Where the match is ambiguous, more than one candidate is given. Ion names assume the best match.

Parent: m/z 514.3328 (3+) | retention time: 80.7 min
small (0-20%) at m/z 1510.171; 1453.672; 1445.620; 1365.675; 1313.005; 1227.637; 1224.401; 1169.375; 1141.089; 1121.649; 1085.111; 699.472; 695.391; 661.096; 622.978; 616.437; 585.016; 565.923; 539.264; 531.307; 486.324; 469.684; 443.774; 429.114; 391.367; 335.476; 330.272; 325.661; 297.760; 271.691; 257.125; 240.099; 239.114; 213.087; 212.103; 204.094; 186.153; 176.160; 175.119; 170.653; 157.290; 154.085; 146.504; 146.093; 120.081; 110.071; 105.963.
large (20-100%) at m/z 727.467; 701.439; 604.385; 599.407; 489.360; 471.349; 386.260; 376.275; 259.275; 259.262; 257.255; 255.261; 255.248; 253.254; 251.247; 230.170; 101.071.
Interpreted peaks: 376.28 y1, 489.36 y2, 604.39 y3, 701.44 y4, 471.35 b2, 599.41 b3, 727.47 b4, 699.47 a4, 101.07 imm. Q, 230.17 cleaved tag
Best hit: LK(tmt)QQIPDIK(tmt), about even; IK(tmt)QQLPDIK(tmt), about even
Mass alone cannot separate the I and L versions.
Precursor neutral mass: 1539.977 Da

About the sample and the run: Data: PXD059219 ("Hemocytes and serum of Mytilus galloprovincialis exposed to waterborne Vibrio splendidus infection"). Organism: Mytilus galloprovincialis. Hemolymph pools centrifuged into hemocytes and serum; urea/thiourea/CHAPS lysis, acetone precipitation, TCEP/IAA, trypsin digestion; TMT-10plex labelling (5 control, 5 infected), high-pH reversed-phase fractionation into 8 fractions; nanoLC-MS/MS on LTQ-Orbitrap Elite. Recorded for this sample: run type: fraction series; material: hemocytes; tmt mix: 5 control and 5 Vibrio splendidus infected pools; fraction: high pH fraction 6. Proteins were digested with trypsin. Instrument used: LTQ Orbitrap Elite.